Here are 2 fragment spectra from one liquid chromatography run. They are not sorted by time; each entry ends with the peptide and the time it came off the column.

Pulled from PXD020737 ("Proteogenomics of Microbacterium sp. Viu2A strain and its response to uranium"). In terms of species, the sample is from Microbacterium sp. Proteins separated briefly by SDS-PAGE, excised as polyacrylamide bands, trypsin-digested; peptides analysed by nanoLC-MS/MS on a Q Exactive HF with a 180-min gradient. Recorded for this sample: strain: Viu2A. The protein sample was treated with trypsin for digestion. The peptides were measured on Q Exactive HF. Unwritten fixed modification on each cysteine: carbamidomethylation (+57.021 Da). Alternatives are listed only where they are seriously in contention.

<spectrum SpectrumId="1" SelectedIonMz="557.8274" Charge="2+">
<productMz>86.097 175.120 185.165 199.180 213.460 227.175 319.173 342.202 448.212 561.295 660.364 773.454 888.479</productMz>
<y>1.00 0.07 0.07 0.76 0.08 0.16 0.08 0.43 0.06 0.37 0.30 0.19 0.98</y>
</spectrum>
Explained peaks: 175.120 (y1 +R); 319.173 (y3 +SG); 448.212 (y4 +E); 561.295 (y5 +L); 660.364 (y6 +V); 773.454 (y7 +L); 888.479 (y8 +D); 227.175 (b2 +II); 342.202 (b3 +D); 199.180 (a2); 86.097 (Imm-L/I)
Suggested sequence: IIDLVLESGR
Estimated probability: 99%
Eluted at 78.0 min

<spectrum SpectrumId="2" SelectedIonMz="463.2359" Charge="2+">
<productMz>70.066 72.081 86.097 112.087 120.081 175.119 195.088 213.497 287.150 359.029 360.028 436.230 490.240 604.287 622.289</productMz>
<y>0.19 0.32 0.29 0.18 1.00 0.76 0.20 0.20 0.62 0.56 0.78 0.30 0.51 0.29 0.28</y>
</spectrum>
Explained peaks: 175.119 (y1 +R); 436.230 (y3 +NF); 622.289 (y5 +AD); 490.240 (b4); 604.287 (b5 +N); 287.150 (b2-NH3); 112.087 (Imm-R-NH3); 120.081 (Imm-F)
Suggested sequence: FRADNFR
Estimated probability: 99%
Eluted at 27.4 min